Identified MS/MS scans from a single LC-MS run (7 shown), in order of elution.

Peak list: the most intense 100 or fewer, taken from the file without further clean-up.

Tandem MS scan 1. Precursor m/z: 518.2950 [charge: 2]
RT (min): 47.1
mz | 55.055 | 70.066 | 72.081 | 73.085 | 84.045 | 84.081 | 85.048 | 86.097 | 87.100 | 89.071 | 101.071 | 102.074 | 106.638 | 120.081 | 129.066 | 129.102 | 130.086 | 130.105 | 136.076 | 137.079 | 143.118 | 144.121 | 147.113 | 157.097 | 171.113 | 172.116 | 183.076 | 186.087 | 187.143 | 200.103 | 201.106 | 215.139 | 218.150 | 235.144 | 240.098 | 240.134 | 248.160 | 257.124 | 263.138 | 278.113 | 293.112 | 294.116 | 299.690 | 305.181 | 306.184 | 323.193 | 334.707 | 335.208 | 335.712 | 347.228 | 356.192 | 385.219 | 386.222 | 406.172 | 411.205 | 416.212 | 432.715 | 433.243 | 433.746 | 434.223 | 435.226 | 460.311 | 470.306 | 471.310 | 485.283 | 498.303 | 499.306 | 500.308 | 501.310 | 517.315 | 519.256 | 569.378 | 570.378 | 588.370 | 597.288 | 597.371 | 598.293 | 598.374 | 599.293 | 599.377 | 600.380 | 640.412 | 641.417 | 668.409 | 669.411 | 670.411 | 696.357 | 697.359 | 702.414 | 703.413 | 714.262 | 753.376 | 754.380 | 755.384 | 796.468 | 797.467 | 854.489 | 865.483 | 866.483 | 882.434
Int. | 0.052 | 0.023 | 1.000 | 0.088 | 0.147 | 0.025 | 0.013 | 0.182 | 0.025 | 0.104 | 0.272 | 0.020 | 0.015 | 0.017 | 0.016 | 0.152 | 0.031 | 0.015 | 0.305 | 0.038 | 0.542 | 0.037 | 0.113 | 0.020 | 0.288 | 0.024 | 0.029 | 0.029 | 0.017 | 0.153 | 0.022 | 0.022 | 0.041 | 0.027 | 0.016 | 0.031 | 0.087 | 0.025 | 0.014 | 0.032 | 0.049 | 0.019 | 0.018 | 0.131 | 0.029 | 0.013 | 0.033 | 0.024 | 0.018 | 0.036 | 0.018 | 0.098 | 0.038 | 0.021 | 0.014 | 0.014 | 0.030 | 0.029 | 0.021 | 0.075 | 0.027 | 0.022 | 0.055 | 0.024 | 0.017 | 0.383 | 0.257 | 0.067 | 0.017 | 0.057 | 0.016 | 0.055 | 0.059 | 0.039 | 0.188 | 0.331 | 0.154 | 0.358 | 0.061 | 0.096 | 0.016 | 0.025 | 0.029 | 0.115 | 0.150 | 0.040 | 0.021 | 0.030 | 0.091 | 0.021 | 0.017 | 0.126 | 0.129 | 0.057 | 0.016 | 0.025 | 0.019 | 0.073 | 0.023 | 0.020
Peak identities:
mz,ion
72.081,Imm-V
73.085,Imm-V+i
84.045,Imm-Q-NH3
84.081,Imm-K-NH3
85.048,Imm-Q-NH3+i
86.097,Imm-L/I
87.100,Imm-L/I+i
101.071,Imm-Q
102.074,Imm-Q+i
129.102,y1-H2O
130.086,y1-NH3
130.105,y1-H2O+i
136.076,Imm-Y
137.079,Imm-Y+i
143.118,a2
144.121,a2+i
147.113,y1
171.113,b2
172.116,b2+i
235.144,int VY-CO
248.160,y2
263.138,int VY
278.113,int YN
347.228,y3
356.192,int NQL
406.172,int YNQ
433.243,y7²⁺
433.746,y7²⁺+i
460.311,y4
519.256,int YNQL
588.370,y5
702.414,y6
703.413,y6+i
865.483,y7
866.483,y7+i
Peptide matches:
1. AVYNQLVTK: 99%
Modifications: none; Share of listed intensity explained: 48%; From protein: ATP-citrate synthase (CNAG_04640, J9W0K1); Residues: 841-849

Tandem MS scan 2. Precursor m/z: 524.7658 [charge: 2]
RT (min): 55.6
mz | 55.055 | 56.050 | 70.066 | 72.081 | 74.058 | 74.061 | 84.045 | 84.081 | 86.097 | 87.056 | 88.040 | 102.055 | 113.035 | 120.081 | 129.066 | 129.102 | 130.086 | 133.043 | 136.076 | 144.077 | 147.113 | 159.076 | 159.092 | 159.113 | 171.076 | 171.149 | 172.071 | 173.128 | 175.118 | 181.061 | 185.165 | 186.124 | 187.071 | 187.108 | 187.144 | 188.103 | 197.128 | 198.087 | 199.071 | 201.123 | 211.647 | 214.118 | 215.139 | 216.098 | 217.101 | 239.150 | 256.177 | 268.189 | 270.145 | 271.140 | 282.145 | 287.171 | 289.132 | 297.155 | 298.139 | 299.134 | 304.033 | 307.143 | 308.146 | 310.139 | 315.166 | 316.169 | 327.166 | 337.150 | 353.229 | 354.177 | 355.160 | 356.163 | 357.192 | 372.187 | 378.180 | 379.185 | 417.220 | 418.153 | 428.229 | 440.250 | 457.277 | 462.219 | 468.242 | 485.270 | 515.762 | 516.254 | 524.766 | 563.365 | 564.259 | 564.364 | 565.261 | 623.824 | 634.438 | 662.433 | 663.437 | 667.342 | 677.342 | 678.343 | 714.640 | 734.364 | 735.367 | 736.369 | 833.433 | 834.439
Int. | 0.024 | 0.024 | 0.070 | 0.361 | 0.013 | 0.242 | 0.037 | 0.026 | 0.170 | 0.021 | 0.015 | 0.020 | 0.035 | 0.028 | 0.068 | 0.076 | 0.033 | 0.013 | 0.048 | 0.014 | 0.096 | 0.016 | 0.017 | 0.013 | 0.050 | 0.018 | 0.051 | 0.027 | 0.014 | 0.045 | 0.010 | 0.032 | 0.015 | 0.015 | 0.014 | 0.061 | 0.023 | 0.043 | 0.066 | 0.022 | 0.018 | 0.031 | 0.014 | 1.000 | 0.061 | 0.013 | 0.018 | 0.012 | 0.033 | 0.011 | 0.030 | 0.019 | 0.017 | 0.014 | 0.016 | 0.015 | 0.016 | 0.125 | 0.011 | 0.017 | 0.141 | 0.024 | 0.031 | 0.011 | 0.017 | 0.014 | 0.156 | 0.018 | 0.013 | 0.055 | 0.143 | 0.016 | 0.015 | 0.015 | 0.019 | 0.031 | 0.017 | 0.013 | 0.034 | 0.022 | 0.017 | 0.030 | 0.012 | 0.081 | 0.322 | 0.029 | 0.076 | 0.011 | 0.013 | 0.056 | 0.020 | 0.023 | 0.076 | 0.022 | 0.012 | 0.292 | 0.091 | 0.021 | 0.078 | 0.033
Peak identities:
mz,ion
72.081,Imm-V
74.061,a1
84.081,Imm-K-NH3
86.097,Imm-L/I
87.056,Imm-N
129.102,y1-H2O
130.086,y1-NH3
133.043,Imm-C(cam)
147.113,y1
159.092,Imm-W
186.124,int NV-CO
188.103,a2
198.087,b2-H2O
199.071,b2-NH3
214.118,int NV
216.098,b2
217.101,b2+i
271.140,int NVG
287.171,a3
289.132,y2-H2O
297.155,b3-H2O
298.139,b3-NH3
307.143,y2
308.146,y2+i
315.166,b3
316.169,b3+i
354.177,b4-H2O
355.160,b4-NH3
356.163,b4-NH3+i
357.192,int GIW
372.187,b4
378.180,y3
379.185,y3+i
417.220,y7²⁺
418.153,int WAC[Carbamidomethyl]
428.229,int GIWA
457.277,a5
468.242,b5-NH3
485.270,b5
515.762,precursor-H2O²⁺
516.254,precursor-NH3²⁺
524.766,precursor²⁺
564.259,y4
565.261,y4+i
677.342,y5
678.343,y5+i
734.364,y6
735.367,y6+i
736.369,y6+2i
833.433,y7
834.439,y7+i
Peptide matches:
1. TNVGIWAC[Carbamidomethyl]K: 99%
Modifications: carbamidomethylation on C8; Share of listed intensity explained: 77%; From protein: Large subunit ribosomal protein L37a (CNAG_04011, J9VJC5); Residues: 50-58

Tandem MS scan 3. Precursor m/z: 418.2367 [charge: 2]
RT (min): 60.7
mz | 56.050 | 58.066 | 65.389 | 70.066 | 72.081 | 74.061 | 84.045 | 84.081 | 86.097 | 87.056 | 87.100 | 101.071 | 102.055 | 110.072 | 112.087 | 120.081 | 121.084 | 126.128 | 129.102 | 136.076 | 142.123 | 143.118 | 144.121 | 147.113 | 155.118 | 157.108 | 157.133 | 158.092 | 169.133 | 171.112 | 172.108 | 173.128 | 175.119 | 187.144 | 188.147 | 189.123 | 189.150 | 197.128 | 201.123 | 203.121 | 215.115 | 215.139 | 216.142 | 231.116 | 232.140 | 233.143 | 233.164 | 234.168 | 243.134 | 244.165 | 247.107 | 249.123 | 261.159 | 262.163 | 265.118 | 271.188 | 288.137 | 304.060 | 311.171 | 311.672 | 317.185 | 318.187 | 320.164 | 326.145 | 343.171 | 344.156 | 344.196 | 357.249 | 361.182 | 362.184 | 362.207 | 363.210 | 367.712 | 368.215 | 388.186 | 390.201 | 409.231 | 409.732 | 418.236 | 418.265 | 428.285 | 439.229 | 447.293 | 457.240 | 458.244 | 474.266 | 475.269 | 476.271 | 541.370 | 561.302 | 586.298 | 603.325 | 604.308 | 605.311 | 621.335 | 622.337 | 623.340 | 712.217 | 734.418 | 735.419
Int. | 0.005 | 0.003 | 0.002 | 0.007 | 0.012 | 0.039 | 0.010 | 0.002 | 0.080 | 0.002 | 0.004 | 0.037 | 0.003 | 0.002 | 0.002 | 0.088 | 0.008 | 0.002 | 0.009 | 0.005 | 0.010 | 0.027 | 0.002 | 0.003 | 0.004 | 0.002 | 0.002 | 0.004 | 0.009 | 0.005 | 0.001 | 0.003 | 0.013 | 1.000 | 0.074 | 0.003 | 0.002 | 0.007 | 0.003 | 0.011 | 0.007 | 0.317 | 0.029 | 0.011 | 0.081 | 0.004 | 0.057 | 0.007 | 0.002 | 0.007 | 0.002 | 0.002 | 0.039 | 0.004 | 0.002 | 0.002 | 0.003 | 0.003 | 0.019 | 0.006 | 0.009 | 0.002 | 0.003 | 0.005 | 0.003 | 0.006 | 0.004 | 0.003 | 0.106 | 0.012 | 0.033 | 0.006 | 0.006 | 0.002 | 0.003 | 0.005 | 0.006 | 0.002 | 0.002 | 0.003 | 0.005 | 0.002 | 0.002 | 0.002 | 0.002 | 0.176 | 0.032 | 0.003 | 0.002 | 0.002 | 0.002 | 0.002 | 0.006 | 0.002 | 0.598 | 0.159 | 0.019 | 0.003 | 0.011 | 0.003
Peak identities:
mz,ion
74.061,a1
84.045,Imm-E-H2O
86.097,Imm-L/I
87.100,Imm-L/I+i
102.055,Imm-E
112.087,Imm-R-NH3
120.081,Imm-F
121.084,Imm-F+i
157.108,y1-H2O
158.092,y1-NH3
175.119,y1
187.144,a2
188.147,a2+i
189.150,a2+2i
197.128,b2-H2O
215.115,y2-NH3
215.139,b2
216.142,b2+i
232.140,y2
233.143,y2+i
233.164,int LF-CO
234.168,int LF-CO+i
243.134,int LE
261.159,int LF
262.163,int LF+i
311.171,y5²⁺
311.672,y5²⁺+i
343.171,y3-H2O
344.156,y3-NH3
344.196,b3-H2O
361.182,y3
362.184,y3+i
362.207,b3
363.210,b3+i
367.712,y6²⁺
368.215,y6²⁺+i
390.201,int FLE
409.231,precursor-H2O²⁺
409.732,precursor-H2O²⁺+i
418.236,precursor²⁺
457.240,y4-NH3
458.244,y4-NH3+i
474.266,y4
475.269,y4+i
476.271,y4+2i
603.325,y5-H2O
604.308,y5-NH3
605.311,y5-NH3+i
621.335,y5
622.337,y5+i
623.340,y5+2i
734.418,y6
735.419,y6+i
Peptide matches:
1. TLFLEGR: 99%
Modifications: none; Share of listed intensity explained: 93%; From protein: Ketol-acid reductoisomerase, mitochondrial (CNAG_05725, J9VP67); Residues: 207-213

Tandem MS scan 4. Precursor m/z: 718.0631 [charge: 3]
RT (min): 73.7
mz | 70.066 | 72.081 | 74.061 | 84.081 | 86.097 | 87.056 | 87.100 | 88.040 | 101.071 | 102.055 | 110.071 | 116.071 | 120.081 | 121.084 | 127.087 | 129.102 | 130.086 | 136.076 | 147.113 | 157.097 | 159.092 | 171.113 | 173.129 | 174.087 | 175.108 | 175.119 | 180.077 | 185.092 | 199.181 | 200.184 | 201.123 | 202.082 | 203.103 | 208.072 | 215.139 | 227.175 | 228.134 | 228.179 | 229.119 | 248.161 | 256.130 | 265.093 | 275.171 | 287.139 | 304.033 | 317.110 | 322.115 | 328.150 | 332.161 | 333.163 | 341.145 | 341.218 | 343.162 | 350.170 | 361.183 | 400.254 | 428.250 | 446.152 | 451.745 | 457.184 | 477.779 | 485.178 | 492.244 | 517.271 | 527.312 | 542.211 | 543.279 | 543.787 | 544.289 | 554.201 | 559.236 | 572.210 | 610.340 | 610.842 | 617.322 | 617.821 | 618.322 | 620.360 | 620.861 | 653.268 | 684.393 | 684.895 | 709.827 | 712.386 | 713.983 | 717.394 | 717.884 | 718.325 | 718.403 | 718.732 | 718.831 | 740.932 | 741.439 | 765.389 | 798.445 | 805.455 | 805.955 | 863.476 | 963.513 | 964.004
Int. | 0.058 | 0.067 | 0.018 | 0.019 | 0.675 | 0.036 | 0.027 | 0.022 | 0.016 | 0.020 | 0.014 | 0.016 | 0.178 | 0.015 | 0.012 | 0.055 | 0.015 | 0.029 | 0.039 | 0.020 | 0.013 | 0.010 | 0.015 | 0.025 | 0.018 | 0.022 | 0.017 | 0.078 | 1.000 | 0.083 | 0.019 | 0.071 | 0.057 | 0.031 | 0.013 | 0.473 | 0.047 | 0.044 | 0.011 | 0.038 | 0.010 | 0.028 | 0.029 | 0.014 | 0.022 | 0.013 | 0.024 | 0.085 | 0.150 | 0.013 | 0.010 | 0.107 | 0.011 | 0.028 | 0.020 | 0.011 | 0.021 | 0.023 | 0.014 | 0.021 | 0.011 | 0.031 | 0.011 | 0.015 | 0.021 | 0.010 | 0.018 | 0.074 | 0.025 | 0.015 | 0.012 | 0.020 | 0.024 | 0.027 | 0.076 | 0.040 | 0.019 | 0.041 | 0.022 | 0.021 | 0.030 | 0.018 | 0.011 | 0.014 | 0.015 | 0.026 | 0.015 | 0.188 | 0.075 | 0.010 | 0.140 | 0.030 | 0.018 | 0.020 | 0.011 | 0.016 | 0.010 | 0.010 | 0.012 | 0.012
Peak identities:
mz,ion
70.066,Imm-P
72.081,Imm-V
74.061,y1²⁺
84.081,Imm-K-NH3
86.097,Imm-L/I
87.056,Imm-N
87.100,Imm-L/I+i
88.040,Imm-D
101.071,Imm-Q
102.055,Imm-E
129.102,y1-H2O
130.086,y1-NH3
147.113,y1
171.113,int AV
174.087,int NS-CO
199.181,a2
200.184,a2+i
202.082,int NS
227.175,b2
228.134,int IN
228.179,b2+i
275.171,y2
317.110,int NSD
341.218,b3
400.254,a4
428.250,b4
446.152,int NSDE
477.779,y9²⁺
527.312,y10²⁺
543.279,b5
620.360,y12²⁺
620.861,y12²⁺+i
684.393,y13²⁺
684.895,y13²⁺+i
712.386,precursor-NH3³⁺
740.932,y14²⁺
741.439,y14²⁺+i
798.445,y8
805.455,y15²⁺
805.955,y15²⁺+i
963.513,y18²⁺
Peptide matches:
1. LINSDEIQSVVRPAGQAVQK: 99%
Modifications: none; Share of listed intensity explained: 62%; From protein: Large subunit ribosomal protein L4e (CNAG_04762, J9W0B1); Residues: 283-302

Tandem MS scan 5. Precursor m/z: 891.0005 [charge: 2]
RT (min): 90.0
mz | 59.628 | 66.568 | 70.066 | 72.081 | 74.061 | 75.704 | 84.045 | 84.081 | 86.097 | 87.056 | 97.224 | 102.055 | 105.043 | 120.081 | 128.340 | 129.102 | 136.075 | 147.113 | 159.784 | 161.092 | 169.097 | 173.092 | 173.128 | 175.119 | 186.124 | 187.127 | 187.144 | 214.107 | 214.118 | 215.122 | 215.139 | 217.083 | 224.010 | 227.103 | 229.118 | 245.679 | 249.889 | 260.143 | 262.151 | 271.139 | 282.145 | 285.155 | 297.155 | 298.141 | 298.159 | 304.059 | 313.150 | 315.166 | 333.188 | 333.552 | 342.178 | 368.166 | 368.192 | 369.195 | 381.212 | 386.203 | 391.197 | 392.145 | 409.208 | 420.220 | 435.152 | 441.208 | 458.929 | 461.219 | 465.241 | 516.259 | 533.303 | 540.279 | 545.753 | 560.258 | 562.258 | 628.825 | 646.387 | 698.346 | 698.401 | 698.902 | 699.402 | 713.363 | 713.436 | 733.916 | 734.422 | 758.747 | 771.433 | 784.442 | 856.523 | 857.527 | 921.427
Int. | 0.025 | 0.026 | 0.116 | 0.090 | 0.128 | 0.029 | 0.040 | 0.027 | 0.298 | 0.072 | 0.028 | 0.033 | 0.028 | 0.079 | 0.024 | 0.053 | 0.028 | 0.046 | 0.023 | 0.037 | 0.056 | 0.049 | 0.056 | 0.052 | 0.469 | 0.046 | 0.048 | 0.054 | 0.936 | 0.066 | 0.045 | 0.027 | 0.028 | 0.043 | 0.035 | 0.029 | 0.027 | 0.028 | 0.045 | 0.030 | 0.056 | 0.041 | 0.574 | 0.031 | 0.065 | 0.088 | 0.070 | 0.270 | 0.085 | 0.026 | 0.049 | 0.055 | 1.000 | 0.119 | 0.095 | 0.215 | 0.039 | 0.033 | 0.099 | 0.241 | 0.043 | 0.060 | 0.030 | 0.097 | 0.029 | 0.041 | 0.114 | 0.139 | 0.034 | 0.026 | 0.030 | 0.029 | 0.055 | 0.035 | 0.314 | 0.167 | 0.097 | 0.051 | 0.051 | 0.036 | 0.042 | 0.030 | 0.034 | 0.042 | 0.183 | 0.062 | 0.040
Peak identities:
mz,ion
70.066,Imm-P
72.081,Imm-V
74.061,Imm-T
84.045,Imm-Q-NH3
86.097,Imm-L/I
87.056,a1
169.097,int AP
173.092,int TA
175.119,y1
186.124,a2
187.127,a2+i
214.118,b2
215.122,b2+i
262.151,y2
297.155,b3-H2O
298.141,b3-NH3
298.159,b3-H2O+i
313.150,int PSQ
315.166,b3
333.188,y3
368.192,b4-H2O
369.195,b4-H2O+i
386.203,b4
420.220,y4
441.208,int PSQQ
465.241,b5-H2O
533.303,y5
540.279,int PSQQV
646.387,y6
698.346,b7
698.401,y13²⁺
698.902,y13²⁺+i
699.402,y13²⁺+2i
733.916,y14²⁺
734.422,y14²⁺+i
784.442,y15²⁺
856.523,y8
857.527,y8+i
Peptide matches:
1. NVTAPSQQVPLLLSASR: 99%
Modifications: none; Share of listed intensity explained: 76%; From protein: Phospholipase A-2-activating protein (CNAG_05084, J9VP10); Residues: 20-36

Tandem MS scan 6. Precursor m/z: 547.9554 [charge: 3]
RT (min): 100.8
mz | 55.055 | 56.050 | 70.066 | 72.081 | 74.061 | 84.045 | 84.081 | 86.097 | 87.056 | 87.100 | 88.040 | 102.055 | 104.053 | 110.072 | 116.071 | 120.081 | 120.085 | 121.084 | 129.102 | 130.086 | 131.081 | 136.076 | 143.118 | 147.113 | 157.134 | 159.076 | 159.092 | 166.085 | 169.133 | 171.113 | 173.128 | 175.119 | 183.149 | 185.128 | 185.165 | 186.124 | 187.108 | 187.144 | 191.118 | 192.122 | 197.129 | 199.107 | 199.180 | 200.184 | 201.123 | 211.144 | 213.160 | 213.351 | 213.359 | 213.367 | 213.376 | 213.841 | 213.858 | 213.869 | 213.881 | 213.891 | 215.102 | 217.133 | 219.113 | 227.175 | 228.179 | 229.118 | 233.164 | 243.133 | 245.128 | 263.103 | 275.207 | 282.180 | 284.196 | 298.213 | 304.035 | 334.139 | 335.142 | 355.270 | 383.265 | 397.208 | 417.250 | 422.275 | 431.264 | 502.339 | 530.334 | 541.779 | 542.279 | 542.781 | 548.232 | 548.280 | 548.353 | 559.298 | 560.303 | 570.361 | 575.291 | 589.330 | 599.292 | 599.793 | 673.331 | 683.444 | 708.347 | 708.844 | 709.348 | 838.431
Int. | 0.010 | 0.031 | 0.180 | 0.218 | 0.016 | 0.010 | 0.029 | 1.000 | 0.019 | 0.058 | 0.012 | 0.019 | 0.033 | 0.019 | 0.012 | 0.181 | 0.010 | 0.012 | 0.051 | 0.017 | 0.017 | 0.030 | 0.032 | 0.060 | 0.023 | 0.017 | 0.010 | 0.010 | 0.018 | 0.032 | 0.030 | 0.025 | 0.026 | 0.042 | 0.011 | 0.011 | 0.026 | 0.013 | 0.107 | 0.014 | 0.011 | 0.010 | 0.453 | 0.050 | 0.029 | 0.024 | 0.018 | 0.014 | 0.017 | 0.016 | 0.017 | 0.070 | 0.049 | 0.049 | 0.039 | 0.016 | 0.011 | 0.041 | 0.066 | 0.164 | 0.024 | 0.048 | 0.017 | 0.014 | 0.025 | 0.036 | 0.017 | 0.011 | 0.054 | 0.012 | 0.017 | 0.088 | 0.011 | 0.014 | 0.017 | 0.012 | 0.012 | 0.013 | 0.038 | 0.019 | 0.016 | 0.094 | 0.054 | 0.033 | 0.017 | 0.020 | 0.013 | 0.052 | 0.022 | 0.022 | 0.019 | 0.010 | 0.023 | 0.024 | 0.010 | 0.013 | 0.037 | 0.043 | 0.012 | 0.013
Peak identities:
mz,ion
70.066,Imm-P
74.061,y1²⁺
84.045,Imm-E-H2O
84.081,Imm-K-NH3
86.097,Imm-L/I
87.100,Imm-L/I+i
88.040,Imm-D
102.055,Imm-E
120.081,Imm-F
121.084,Imm-F+i
129.102,y1-H2O
130.086,y1-NH3
131.081,int GT-CO
147.113,y1
157.134,int LA-CO
159.076,int GT
185.128,int LA
191.118,int AF-CO
192.122,int AF-CO+i
199.180,a2
200.184,a2+i
217.133,int PF-CO
219.113,int AF
227.175,b2
228.179,b2+i
245.128,int PF
263.103,int FD
275.207,y2
298.213,b3
334.139,int AFD
335.142,int AFD+i
422.275,y3
541.779,y9²⁺
542.279,y9²⁺+i
542.781,y9²⁺+2i
599.292,y10²⁺
599.793,y10²⁺+i
708.347,y12²⁺
708.844,y12²⁺+i
709.348,y12²⁺+2i
838.431,y7
Peptide matches:
1. LLAFDPFGTEEFKK: 99%
Modifications: none; Share of listed intensity explained: 68%; From protein: D-lactate dehydrogenase (CNAG_00832, J9VFV7); Residues: 173-186

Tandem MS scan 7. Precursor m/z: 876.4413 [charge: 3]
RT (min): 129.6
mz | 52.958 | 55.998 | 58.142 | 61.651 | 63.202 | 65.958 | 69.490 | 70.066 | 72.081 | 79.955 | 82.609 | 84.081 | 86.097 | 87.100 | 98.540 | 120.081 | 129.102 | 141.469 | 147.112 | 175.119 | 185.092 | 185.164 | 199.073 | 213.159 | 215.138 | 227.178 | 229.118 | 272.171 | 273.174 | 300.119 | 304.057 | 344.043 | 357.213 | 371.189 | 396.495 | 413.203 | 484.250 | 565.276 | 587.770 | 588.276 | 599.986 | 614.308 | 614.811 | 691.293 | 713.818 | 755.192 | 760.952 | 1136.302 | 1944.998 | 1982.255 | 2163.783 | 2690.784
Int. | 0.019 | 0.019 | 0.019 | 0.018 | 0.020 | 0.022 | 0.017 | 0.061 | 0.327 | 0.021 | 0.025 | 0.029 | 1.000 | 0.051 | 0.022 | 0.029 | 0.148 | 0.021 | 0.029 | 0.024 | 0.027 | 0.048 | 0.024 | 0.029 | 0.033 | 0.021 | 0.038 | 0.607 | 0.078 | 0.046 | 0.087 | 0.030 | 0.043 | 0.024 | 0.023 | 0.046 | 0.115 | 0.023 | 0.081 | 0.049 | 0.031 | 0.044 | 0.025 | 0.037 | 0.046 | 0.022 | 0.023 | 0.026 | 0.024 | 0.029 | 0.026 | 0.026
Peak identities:
mz,ion
70.066,Imm-P
72.081,Imm-V
84.081,Imm-K-NH3
86.097,Imm-L/I
87.100,Imm-L/I+i
175.119,y1
185.092,int PS
185.164,int VL-CO
213.159,int VL
229.118,int ID
272.171,y2
273.174,y2+i
300.119,int PSD
357.213,b3
413.203,int LPSD
484.250,y4
587.770,y10²⁺
588.276,y10²⁺+i
614.308,b11²⁺
614.811,b11²⁺+i
691.293,int PSDLYD
Peptide matches:
1. KIDIDALDEDVLLPSDLYDPDPR: 90%
Modifications: none; Share of listed intensity explained: 75%; From protein: Actin-related protein 2/3 complex subunit 5 (CNAG_00318, J9VEK8); Residues: 8-30

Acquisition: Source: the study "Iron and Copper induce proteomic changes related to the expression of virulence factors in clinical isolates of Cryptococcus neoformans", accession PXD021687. This one is from Cryptococcus neoformans VNI. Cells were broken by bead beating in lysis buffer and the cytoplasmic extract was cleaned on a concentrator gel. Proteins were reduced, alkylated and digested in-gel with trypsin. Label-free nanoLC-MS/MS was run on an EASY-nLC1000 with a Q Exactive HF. The sample: strain: clinical isolate 2807 (VNI); material: cytoplasmic protein extract of yeast cells; medium: minimal medium. For digestion, trypsin was used. Measured on Q Exactive HF.